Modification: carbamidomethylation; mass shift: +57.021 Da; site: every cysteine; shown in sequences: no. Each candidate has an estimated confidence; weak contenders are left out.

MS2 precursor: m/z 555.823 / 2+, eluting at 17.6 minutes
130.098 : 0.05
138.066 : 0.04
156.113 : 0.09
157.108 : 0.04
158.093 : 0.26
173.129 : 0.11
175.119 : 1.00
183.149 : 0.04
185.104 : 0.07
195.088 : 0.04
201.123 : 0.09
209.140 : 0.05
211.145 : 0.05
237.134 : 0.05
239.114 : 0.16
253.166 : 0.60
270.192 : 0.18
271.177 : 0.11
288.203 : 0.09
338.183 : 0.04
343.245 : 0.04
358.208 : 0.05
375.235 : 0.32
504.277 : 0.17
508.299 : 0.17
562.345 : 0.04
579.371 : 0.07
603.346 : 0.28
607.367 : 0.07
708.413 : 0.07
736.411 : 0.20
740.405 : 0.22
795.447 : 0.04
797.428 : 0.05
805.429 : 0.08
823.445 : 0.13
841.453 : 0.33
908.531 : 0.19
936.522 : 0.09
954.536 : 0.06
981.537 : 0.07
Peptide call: LRTHVESLR [99%]
Mods: none
Chemical formula: C47H83N17O14
Monoisotopic mass: 1109.6305 Da
Explained intensity: 90%
Bond coverage: 7 of 8
Protein: Apolipoprotein A-I (APOA1, A0A9L0RR06)
Precursor neutral mass: 1109.631 Da
Residues whose order the peaks leave open: L1-R2
Peak labels: 157.108 is y1-H2O; 158.093 is y1-NH3; 173.129 is internal-SL-CO; 175.119 is y1; 201.123 is internal-SL; 209.140 is internal-HV-CO; 237.134 is internal-HV; 239.114 is internal-TH; 253.166 is b2-NH3; 270.192 is b2; 271.177 is y2-NH3; 288.203 is y2; 338.183 is internal-THV; 343.245 is a3; 358.208 is y3-NH3; 375.235 is y3; 504.277 is y4; 508.299 is b4; 579.371 is a5; 603.346 is y5; 607.367 is b5; 708.413 is a6; 736.411 is b6; 740.405 is y6; 795.447 is a7; 805.429 is b7-H2O; 823.445 is b7; 841.453 is y7; 908.531 is a8; 936.522 is b8

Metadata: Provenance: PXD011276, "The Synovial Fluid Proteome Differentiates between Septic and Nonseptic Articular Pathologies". The biological source of the sample is Equus caballus. The sample: material: synovial fluid; health: osteoarthritis; extract: ProteoMiner low-abundance protein enrichment, on-bead tryptic digest. Cleavage enzyme: trypsin. The measurements were made on Q Exactive.